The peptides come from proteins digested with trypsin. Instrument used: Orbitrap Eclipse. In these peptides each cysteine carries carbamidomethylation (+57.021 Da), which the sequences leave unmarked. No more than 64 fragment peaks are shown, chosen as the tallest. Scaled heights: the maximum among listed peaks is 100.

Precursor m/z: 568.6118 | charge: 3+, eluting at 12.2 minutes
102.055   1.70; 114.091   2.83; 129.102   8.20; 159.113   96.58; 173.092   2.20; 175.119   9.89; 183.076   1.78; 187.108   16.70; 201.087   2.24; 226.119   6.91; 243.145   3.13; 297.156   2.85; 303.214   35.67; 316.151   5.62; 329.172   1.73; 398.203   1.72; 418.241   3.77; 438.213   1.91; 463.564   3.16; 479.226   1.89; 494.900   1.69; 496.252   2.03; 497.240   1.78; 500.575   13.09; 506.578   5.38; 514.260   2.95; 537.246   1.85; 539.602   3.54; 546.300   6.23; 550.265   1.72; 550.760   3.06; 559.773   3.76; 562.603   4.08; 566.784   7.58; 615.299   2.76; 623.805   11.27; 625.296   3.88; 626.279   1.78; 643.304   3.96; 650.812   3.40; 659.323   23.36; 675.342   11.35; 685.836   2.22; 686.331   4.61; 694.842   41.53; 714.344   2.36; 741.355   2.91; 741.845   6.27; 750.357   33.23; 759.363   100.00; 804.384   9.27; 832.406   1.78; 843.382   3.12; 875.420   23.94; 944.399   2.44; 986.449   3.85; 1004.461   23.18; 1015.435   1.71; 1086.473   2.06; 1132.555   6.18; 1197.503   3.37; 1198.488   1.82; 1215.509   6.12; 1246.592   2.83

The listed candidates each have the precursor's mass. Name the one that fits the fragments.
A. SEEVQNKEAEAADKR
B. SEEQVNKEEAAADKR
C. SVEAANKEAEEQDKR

The answer is SVEAANKEAEEQDKR, option C.

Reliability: 99%
Peak assignments: 102.055 (E immonium), 159.113 (a2), 173.092 (internal EA-28), 175.119 (y1), 183.076 (internal EA-18), 187.108 (b2), 201.087 (internal EA), 243.145 (internal NK), 303.214 (y2), 316.151 (b3), 329.172 (y5-18(2+)), 418.241 (y3), 438.213 (y7(2+)), 463.564 (y12(3+)), 506.578 (y13(3+)), 539.602 (y14(3+)), 546.300 (y4), 562.603 (p-18(3+)), 566.784 (y9(2+)), 623.805 (y10(2+)), 650.812 (y11-17(2+)), 659.323 (y11(2+)), 675.342 (y5), 685.836 (y12-18(2+)), 686.331 (y12-17(2+)), 694.842 (y12(2+)), 750.357 (y13-18(2+)), 759.363 (y13(2+)), 804.384 (y6), 875.420 (y7), 986.449 (y8-18), 1004.461 (y8), 1132.555 (y9), 1246.592 (y10)